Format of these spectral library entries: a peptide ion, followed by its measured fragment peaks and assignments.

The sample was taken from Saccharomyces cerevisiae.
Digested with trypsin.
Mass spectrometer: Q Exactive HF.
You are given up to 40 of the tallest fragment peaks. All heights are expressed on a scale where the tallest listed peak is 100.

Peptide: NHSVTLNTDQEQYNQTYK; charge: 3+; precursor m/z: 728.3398
```text
(171.076;19)
(175.118;59)
(216.097;31) int NT
(217.082;22) int TD
(235.082;36) b2-NH3
(240.097;20)
(244.092;19) int DQ
(250.118;17) int YN-CO
(252.108;100) b2
(255.144;17)
(278.113;26) int YN
(310.176;34) y2
(321.128;22) b3-H2O
(339.139;30) b3
(411.223;49) y3
(420.198;45) b4-H2O
(438.210;26) b4
(441.176;24)
(484.323;60)
(492.294;45)
(504.216;16)
(521.245;51) b5-H2O
(539.256;63) b5
(554.306;35)
(634.331;48) b6-H2O
(635.325;18)
(636.302;18) y5-NH3
(652.343;43) b6
(653.329;63) y5
(710.381;49)
(711.348;41)
(730.377;18)
(766.382;40) b7
(816.386;72) y6
(927.421;30) y7-NH3
(944.443;38) y7
(965.440;16) b9-NH3
(982.460;20) b9
(1073.485;37) y8
(1184.514;21) y9-NH3
```
Est. probability: 0.99

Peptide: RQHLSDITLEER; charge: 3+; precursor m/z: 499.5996
```text
(110.071;47) immonium H
(112.087;11) immonium R-NH3
(120.081;38)
(129.102;47)
(130.086;17)
(136.076;32)
(142.122;19)
(147.113;24)
(152.107;12)
(158.092;13) y1-NH3
(173.128;12)
(175.119;79) y1
(187.144;45)
(197.128;16)
(197.619;15)
(215.138;27)
(285.203;19)
(288.202;100)
(304.161;25) y2
(311.674;11) b5^2
(369.187;50) b6^2
(375.716;26)
(384.721;12)
(394.232;12) a3
(398.286;12)
(422.225;64) b3
(433.204;15) y3
(458.241;12)
(546.287;23) y4
(553.348;22)
(640.377;46)
(647.335;38) y5
(658.388;36)
(737.367;32) b6
(751.404;13)
(760.420;13) y6
(768.435;37)
(786.446;42)
(869.482;12)
(962.479;15) y8
```
Est. probability: 0.99

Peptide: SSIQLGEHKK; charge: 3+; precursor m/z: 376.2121
```text
(84.045;15) immonium E-H2O
(84.081;26) immonium K-NH3
(86.097;100) immonium L/I
(101.071;10) immonium Q
(102.055;16) immonium E
(110.071;17) immonium H
(112.076;4)
(129.066;11)
(129.102;23) y1-H2O
(130.086;10) y1-NH3
(131.118;7)
(136.076;52)
(147.077;19) a2
(147.113;12) y1
(157.133;7)
(173.128;20)
(175.071;9) b2
(175.119;10)
(197.128;5)
(214.155;4) int IQ-CO
(225.124;4)
(234.144;5)
(242.150;11) int IQ
(249.159;13)
(266.162;7) int HK
(275.207;4) y2
(321.176;7)
(324.129;5) int GEH
(399.212;5)
(411.237;9) y7-H2O^2
(411.729;13) y7-NH3^2
(412.267;4) y3
(452.226;4) int GEHK
(477.267;19)
(569.317;12)
(590.351;14)
(598.331;12) y5
(640.352;12)
(711.415;12) y6
(822.453;5) y7-NH3
```
Est. probability: 0.99

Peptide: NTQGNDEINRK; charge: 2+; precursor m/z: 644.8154
```text
(101.071;61) immonium Q
(110.071;18)
(119.082;9)
(129.066;16)
(129.102;28) y1-H2O
(143.081;19)
(147.113;11) y1
(171.076;29)
(175.119;13)
(188.103;49) a2
(198.087;19) b2-H2O
(212.103;9) int TQ-H2O
(215.114;8)
(216.098;45) b2
(230.113;13) int TQ
(283.104;9)
(303.214;10) y2
(326.145;12) b3-H2O
(398.130;10)
(400.230;9) y3-NH3
(417.259;24) y3
(519.751;9)
(520.246;9)
(528.267;16) y9-H2O^2
(528.759;33) y9-NH3^2
(530.341;17) y4
(537.268;9) y9^2
(570.768;14)
(587.796;13) y10^2
(595.323;13)
(636.304;11) prec-NH3^2
(659.383;30) y5
(774.409;19) y6
(817.379;23)
(888.456;19) y7
(927.445;9)
(928.445;19) y8-NH3
(945.473;100) y8
(1056.509;29) y9-NH3
(1073.534;26) y9
```
Est. probability: 0.99

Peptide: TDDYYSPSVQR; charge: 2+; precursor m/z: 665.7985
```text
(101.071;12) immonium Q
(102.055;16)
(110.072;33)
(120.081;22)
(129.066;15)
(129.102;43)
(130.086;17)
(136.076;80) immonium Y
(147.113;19)
(158.092;11) y1-NH3
(171.076;37)
(175.119;54) y1
(185.092;16) int SP
(187.144;9)
(189.087;41) a2
(199.071;11) b2-H2O
(199.180;9)
(217.081;61) b2
(226.118;15)
(242.113;20)
(245.124;10)
(251.103;27) int YS
(260.124;17)
(286.150;9) y2-NH3
(299.139;9)
(303.177;8) y2
(314.097;10) b3-H2O
(332.108;100) b3
(359.028;21)
(467.176;17)
(492.293;17)
(529.308;10)
(569.309;12) y5-NH3
(572.298;9)
(586.331;74) y5
(647.312;41)
(673.362;100) y6
(836.425;89) y7
(999.489;24) y8
(1114.521;17) y9
```
Est. probability: 0.99

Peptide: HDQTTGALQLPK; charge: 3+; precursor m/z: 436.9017
```text
(101.071;31) immonium Q
(102.055;21)
(110.071;92) immonium H
(120.081;42)
(128.107;20)
(129.102;100) y1-H2O
(130.086;46) y1-NH3
(136.076;30)
(147.113;66) y1
(157.133;14)
(171.112;14)
(173.128;24)
(175.118;53)
(183.149;20) int LP-CO
(185.091;11)
(185.164;24)
(195.089;12)
(197.128;19)
(199.180;16)
(201.123;12)
(210.087;27)
(211.143;18) int LP
(226.118;21)
(226.153;18) y2-H2O
(232.598;16) b4-H2O^2
(242.149;44) int LQ
(244.165;96) y2
(253.092;37) b2
(272.171;33)
(274.116;30)
(277.118;14)
(283.120;17) b5-H2O^2
(357.250;17) y3
(363.139;18) b3-H2O
(381.150;14) b3
(464.187;27) b4-H2O
(468.282;14) y4-NH3
(485.310;11) y4
(598.391;15) y5
(726.450;15) y7
```
Est. probability: 0.99